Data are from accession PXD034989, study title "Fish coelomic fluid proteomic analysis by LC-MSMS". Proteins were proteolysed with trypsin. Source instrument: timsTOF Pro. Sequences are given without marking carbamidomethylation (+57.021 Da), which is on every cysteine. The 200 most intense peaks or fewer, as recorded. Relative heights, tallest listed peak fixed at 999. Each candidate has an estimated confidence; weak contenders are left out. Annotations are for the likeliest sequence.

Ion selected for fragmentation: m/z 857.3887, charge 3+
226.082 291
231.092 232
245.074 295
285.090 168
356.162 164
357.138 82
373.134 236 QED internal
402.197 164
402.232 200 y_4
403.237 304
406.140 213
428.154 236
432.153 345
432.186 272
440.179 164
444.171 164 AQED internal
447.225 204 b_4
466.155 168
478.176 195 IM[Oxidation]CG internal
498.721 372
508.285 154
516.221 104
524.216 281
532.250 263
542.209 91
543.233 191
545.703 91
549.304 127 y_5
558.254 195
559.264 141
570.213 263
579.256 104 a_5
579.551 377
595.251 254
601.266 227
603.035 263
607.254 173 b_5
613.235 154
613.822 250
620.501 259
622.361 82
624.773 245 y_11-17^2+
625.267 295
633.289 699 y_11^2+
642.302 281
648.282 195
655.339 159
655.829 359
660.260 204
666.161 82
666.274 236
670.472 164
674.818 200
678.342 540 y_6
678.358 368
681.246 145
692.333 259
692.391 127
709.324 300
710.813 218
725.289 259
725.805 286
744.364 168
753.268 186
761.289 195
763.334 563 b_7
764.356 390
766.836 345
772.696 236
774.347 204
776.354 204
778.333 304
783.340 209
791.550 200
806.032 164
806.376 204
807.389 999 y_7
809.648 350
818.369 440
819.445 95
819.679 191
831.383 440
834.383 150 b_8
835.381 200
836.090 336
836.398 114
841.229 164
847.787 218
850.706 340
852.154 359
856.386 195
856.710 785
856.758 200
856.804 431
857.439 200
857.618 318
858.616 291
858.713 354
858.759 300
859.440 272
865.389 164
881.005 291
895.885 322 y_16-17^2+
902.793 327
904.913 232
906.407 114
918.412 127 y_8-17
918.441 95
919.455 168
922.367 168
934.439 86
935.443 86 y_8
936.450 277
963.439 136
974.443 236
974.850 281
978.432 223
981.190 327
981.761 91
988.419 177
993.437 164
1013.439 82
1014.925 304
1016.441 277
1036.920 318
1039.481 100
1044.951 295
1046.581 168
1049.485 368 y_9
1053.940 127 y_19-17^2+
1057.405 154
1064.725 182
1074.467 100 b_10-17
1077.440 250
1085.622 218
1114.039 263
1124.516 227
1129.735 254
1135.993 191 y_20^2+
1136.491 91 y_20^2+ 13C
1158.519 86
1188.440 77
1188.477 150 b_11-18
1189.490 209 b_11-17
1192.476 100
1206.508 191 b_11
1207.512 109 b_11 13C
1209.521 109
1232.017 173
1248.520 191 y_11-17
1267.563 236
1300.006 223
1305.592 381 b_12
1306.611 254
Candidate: SVIM[Oxidation]CGVAQEDVSENQEEFGPTK
How sure: 0.90
PTMs: oxidation on M4
Formula: C106H168N28O42S2
Calculated mass: 2569.1312 Da
Error: +5.1 ppm
Matched intensity: 20%
Bond coverage: 13 of 22
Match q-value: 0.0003
Precursor neutral mass: 2569.144 Da